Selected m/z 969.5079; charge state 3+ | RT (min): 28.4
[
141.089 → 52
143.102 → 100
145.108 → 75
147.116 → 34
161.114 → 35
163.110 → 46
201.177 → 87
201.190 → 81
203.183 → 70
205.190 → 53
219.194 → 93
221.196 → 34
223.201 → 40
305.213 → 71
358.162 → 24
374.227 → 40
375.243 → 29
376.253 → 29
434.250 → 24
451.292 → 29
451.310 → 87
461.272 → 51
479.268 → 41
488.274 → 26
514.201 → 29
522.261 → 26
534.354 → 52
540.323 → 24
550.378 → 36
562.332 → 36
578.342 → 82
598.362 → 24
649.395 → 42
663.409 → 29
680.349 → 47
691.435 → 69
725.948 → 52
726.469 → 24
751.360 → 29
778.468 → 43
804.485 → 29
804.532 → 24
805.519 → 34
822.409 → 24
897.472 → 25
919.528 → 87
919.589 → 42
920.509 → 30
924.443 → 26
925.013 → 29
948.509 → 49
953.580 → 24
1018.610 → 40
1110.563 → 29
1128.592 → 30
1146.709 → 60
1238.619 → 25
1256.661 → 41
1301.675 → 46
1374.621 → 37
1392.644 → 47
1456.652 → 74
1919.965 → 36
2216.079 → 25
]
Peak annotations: 451.31 = y1+ +K[iTRAQ8plex], 598.36 = y2+ +M[Oxidation], 1456.65 = y9+, 2216.08 = y13+, 479.27 = b2+ +[iTRAQ8plex]-SS, 578.34 = b3+ +V, 691.44 = b4+ +L, 804.53 = b5+ +L, 919.53 = b6+ +D, 1018.61 = b7+ +V, 725.95 = b8++ +K[iTRAQ8plex], 925.01 = b11++ +PWD, 534.35 = y2-CH4SO+, 1392.64 = y9-CH4SO+, 461.27 = b2-H2O+, 451.29 = a2+, 305.21 = cleaved tag
Top hit: [iTRAQ8plex]-SSVLLDVK[iTRAQ8plex]PWDDETDM[Oxidation]K[iTRAQ8plex] (prob. 99%)
Mods: an iTRAQ 8-plex tag on the N-terminus, an iTRAQ 8-plex tag on K8, oxidation on M16 and an iTRAQ 8-plex tag on K17
Chemical formula: C107[13C]21H208N29[15N]3O41S
Monoisotopic mass: 2905.5511 Da
Mass error: -16.9 ppm
Matched intensity: 31%
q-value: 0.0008
Taxon: Arachis hypogaea

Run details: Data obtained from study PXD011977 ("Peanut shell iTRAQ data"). The material is from Arachis hypogaea. Conditions of this sample: run type: fraction series; material: shell; extract: high-pH reversed-phase peptide fraction; itraq channels: mixed treatment conditions. The sample was digested using trypsin. The peptides were measured on TripleTOF 5600.